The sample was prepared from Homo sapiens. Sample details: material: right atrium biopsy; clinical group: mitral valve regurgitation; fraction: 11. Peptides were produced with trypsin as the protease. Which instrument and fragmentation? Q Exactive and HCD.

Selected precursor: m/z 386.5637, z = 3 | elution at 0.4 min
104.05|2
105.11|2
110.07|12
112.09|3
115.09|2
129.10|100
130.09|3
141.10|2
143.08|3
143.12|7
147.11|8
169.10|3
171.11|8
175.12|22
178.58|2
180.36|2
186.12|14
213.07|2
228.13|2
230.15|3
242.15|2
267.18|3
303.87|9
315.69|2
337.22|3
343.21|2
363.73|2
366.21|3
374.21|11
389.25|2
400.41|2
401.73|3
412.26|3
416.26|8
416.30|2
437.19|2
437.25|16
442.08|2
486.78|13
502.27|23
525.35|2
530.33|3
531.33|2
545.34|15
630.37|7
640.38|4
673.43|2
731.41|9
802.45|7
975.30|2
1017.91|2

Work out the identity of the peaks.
[(112.09, "immonium R-NH3"), (169.10, "b2-NH3"), (175.12, "y1"), (186.12, "b2"), (242.15, "int. VAA"), (267.18, "b3-H2O"), (315.69, "y5++"), (366.21, "y6++"), (374.21, "y3"), (401.73, "y7++"), (437.25, "y8++"), (486.78, "y9++"), (502.27, "y4"), (630.37, "y5"), (731.41, "y6"), (802.45, "y7")]

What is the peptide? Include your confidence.
GKVAATKQAQR [99%]

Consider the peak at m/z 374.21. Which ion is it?
m/z 374.21 is y3: the last 3 residues (AQR), charge 1+.

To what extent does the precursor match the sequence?
Using the theoretical m/z of 386.5632, one obtains an error of +1.4 ppm.